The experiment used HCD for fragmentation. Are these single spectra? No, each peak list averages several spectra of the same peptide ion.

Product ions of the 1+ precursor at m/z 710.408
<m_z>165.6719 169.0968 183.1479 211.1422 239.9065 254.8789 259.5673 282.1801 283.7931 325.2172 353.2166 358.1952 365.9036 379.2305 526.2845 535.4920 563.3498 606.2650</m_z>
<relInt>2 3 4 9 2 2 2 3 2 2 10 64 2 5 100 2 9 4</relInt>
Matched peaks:
y3 +PIE 358.20
y5 +PA 526.28
b3 +ALP 282.18
b4 +A 353.22
b6 +PI 563.35
a4 325.22
internal-PA 169.10
internal-LP-CO 183.15
internal-LP 211.14
internal-LPAP 379.23
Possible sequences: {"ALPAPIE": "confident"}
Modifications: none
Monoisotopic mass: 709.4010 Da
Matched intensity: 92%
Order not shown by the fragments: A1-L2, P5-I6